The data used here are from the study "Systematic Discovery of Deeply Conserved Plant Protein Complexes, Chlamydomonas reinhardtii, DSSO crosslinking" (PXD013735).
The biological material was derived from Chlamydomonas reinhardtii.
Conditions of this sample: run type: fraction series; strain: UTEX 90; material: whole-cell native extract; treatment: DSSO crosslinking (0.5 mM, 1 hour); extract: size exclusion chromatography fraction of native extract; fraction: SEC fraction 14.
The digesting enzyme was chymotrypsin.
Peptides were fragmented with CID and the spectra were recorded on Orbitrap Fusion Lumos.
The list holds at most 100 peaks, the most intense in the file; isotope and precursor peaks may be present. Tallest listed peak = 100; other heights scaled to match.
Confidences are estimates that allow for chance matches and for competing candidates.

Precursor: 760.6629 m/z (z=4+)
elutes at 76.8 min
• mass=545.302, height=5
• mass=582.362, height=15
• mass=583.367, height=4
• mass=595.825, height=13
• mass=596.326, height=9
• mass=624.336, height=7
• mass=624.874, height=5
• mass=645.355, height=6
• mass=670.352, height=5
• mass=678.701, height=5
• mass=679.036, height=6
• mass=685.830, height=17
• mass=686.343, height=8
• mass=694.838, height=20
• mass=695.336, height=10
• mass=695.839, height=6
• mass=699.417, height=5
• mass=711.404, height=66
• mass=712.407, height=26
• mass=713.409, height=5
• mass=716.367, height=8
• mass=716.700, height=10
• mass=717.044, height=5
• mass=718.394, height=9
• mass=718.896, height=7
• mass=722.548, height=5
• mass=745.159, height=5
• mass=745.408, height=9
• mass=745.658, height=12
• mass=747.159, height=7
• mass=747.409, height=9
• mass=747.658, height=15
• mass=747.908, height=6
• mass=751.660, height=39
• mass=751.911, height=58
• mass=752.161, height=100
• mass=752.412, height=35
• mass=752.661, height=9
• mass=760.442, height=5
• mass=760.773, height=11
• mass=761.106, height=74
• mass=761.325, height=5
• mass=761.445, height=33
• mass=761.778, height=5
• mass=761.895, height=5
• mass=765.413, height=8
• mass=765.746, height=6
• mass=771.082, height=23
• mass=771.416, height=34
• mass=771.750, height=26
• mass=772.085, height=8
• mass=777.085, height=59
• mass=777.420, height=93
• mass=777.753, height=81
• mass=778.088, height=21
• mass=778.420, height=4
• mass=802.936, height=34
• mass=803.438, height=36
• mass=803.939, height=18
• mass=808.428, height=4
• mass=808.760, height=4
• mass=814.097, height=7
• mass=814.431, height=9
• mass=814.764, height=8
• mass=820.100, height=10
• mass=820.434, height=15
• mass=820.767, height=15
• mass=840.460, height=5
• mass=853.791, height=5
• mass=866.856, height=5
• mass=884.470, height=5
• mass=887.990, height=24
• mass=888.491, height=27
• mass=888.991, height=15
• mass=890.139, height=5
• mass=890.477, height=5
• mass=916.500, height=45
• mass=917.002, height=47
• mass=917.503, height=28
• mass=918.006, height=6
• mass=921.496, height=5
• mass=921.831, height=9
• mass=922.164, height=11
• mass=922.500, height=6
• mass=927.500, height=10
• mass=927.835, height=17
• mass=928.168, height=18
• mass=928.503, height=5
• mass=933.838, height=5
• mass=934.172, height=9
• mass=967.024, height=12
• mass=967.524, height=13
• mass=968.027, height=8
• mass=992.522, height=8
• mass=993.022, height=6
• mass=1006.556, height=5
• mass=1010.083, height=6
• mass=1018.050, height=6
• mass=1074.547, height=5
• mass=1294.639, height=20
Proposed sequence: LQLQVEPPTTTGGIPATIEAVEKRKAEY (high, 90%)
Precursor error: -2.1 ppm
Cleavages seen: 7 of 27
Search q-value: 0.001
Organism: Chlamydomonas reinhardtii
Neutral mass: 3038.622 Da
Order not fixed by the main ion series: L1-V5, P7-T9, G13-I14, P15-Y28
Peaks accounted for: 582.362 b5; 583.367 b5 isotope; 678.701 y19+++; 679.036 y19+++ isotope; 711.404 b6; 712.407 b6 isotope; 713.409 b6 2nd isotope; 745.408 y13-H2O++; 777.085 y22+++; 777.420 y6-NH3; 778.420 y6-NH3 isotope; 802.936 y14++; 803.438 y14++ isotope; 803.939 y14++ 2nd isotope; 820.100 y23+++; 820.434 y23+++ isotope; 820.767 y23+++ 2nd isotope; 887.990 y16++; 888.491 y16++ isotope; 888.991 y16++ 2nd isotope; 916.500 y17++; 917.002 y17++ isotope; 917.503 y17++ 2nd isotope; 918.006 y17++ 3rd isotope; 967.024 y18++; 967.524 y18++ isotope; 968.027 y18++ 2nd isotope; 1006.556 b9